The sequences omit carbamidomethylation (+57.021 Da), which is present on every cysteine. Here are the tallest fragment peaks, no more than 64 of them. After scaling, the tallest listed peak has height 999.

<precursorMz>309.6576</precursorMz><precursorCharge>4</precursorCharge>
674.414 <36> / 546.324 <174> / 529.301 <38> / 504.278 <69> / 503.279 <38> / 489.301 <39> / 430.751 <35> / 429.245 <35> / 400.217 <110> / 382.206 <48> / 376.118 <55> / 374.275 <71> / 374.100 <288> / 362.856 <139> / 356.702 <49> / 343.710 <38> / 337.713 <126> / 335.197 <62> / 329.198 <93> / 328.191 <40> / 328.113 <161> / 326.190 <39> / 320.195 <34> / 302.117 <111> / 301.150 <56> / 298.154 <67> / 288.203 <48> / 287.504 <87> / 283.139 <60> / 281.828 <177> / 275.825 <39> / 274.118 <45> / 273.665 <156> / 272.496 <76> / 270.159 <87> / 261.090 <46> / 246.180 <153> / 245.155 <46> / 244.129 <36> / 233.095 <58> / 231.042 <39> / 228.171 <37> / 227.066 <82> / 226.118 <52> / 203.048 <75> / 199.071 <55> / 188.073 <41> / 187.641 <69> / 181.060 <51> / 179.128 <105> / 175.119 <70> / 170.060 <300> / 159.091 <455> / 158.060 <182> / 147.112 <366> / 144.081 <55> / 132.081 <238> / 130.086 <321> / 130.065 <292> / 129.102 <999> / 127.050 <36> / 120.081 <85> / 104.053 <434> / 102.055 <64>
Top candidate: MEDWKGDKVK
ID confidence: 99%
Calculated mass: 1234.6016 Da
Bonds covered: 8 of 9
Order not fixed by the main ion series: M1-E2
What each peak is:
| m/z | ion |
|---|---|
| 147.11 | y1+ |
| 246.18 | y2+ |
| 374.28 | y3+ |
| 187.64 | y3++ |
| 489.30 | y4+ |
| 245.16 | y4++ |
| 546.32 | y5+ |
| 273.67 | y5++ |
| 674.41 | y6+ |
| 337.71 | y6++ |
| 430.75 | y7++ |
| 287.50 | y7+++ |
| 261.09 | b2+ |
| 376.12 | b3+ |
| 129.10 | y1-H2O+ |
| 130.09 | y1-NH3+ |
| 228.17 | y2-H2O+ |
| 179.13 | y3-NH3++ |
| 529.30 | y5-NH3+ |
| 329.20 | y6-NH3++ |
| 233.10 | a2+ |
| 301.15 | KGD internal |
| 400.22 | GDKV internal |
| 429.25 | KGDK internal |
| 102.06 | immonium E |
| 104.05 | immonium M |
| 159.09 | immonium W |

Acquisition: Sample species: Homo sapiens. Conditions of this sample: material: ejaculated spermatozoa. The experiment used HCD for fragmentation.